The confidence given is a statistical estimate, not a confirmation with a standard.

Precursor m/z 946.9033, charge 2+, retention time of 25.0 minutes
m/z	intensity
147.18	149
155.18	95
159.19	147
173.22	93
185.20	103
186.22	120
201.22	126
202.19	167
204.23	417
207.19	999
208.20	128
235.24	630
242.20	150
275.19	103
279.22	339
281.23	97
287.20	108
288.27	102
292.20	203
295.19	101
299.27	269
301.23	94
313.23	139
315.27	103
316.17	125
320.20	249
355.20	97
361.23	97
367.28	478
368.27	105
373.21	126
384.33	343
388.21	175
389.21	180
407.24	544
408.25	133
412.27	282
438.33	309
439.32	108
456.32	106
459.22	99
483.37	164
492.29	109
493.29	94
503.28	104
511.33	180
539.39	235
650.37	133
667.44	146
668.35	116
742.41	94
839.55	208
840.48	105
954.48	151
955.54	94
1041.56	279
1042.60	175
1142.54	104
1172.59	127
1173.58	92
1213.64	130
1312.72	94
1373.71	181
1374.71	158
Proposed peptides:
* SFGDISNMSDGDQTAYGK [99%]
Mods: none; Calculated mass: 1891.7894 Da; Mass error: +1.4 ppm; Share of listed intensity explained: 56%; Bonds covered: 14 of 17; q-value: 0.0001; From protein: Uncharacterized protein LOC409665 isoform X1 (LOC409665, A0A7M7MUX1); Protein's organism: Apis mellifera; Order not shown by the fragments: S1-F2, S6-N7, G11-D12
Fragment assignments: 147.18 is y1, 186.22 is y2-18, 204.23 is y2, 207.19 is a2, 235.24 is b2, 292.20 is b3, 367.28 is y3, 368.27 is y3 13C, 389.21 is b4-18, 407.24 is b4, 408.25 is b4 13C, 438.33 is y4, 439.32 is y4 13C, 492.29 is a5, 539.39 is y5, 650.37 is y6-17, 667.44 is y6, 839.55 is y8, 840.48 is y8 13C, 954.48 is y9, 955.54 is y9 13C, 1041.56 is y10, 1042.60 is y10 13C, 1172.59 is y11, 1173.58 is y11 13C, 1373.71 is y13, 1374.71 is y13 13C

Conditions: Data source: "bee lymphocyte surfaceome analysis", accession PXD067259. Species of origin: Apis mellifera. The sample: material: hemocytes; extract: cell-surface tryptic shaving peptides. The protein sample was treated with trypsin for digestion. Spectra were recorded on Orbitrap Exploris 240 using HCD fragmentation. Fragment m/z values are accurate only to about 0.5.